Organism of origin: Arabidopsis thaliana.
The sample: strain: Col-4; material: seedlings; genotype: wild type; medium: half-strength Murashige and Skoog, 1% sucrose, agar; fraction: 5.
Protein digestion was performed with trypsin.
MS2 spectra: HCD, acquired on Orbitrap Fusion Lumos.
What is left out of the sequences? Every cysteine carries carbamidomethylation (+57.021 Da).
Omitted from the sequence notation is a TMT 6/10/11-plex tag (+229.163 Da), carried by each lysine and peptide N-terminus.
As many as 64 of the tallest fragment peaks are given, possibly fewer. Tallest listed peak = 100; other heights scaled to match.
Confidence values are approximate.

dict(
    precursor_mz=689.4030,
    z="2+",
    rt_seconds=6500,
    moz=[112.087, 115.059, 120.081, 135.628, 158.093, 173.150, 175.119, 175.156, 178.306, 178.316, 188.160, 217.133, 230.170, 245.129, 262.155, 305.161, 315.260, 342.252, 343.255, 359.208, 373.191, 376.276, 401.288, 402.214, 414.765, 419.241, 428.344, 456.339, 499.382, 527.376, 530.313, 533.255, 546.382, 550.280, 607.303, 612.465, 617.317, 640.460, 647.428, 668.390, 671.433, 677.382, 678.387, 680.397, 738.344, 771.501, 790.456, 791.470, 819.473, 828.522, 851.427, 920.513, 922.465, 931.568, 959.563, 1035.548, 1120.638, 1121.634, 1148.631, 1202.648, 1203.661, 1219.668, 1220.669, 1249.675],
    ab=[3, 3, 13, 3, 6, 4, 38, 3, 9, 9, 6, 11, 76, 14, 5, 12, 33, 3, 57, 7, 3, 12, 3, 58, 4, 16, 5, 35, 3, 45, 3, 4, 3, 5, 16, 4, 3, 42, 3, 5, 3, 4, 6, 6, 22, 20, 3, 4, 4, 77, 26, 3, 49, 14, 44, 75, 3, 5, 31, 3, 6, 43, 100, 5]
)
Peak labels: 175.119 (y1+ +R) | 419.241 (y3+ +PF) | 550.280 (y4+ +M) | 607.303 (y5+ +G) | 738.344 (y6+ +M) | 851.427 (y7+ +L) | 922.465 (y8+ +A) | 1035.548 (y9+ +L) | 343.255 (b1+ +L) | 456.339 (b2+ +L) | 527.376 (b3+ +A) | 640.460 (b4+ +L) | 771.501 (b5+ +M) | 828.522 (b6+ +G) | 959.563 (b7+ +M) | 158.093 (y1-NH3+) | 305.161 (y2-NH3+) | 402.214 (y3-NH3+) | 533.255 (y4-NH3+) | 315.260 (a1+) | 428.344 (a2+) | 499.382 (a3+) | 612.465 (a4+) | 931.568 (a7+) | 680.397 (prec-H2O++) | 217.133 (internal PF-CO) | 245.129 (internal PF) | 373.191 (internal ALMG) | 112.087 (immonium R-NH3) | 120.081 (immonium F) | 230.170 (whole tag)
Top hit: LLALMGMPFR (confidence 0.99)
PTMs: only the fixed ones | Theoretical neutral mass: 1376.7875 Da | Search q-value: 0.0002 | From protein: Large ribosomal subunit protein uL5c (RPL5, O04603) | Protein positions: 224-233 | Measured neutral mass: 1376.791 Da | Residues the ladder does not order: P8-F9